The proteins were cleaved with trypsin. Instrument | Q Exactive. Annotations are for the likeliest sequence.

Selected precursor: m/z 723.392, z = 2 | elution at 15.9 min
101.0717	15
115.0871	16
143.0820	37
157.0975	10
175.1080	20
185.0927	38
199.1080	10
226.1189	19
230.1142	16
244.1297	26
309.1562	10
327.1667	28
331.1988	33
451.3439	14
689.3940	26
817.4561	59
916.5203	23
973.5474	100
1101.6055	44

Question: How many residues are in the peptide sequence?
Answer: 14 residues long.

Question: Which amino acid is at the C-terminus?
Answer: Lysine (K).

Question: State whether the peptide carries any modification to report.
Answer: No, none.

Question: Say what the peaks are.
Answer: 101.07: imm. Q, 115.09: a2, 143.08: b2, 157.10: int. GV, 185.09: int. PS, 226.12: b3-H2O, 230.11: int. TQ, 244.13: b3, 327.17: b4-H2O, 331.20: y3, 689.39: y6, 817.46: y7, 916.52: y8, 973.55: y9, 1101.61: y10

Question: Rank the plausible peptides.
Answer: AATTQGVQTTRPSK, 0.99

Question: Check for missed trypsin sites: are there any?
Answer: Missed cleavages: none.

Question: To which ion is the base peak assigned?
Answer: m/z 973.5474, ion y9, the last 9 residues (GVQTTRPSK), charge 1+.

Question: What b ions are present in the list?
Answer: b2 and b3.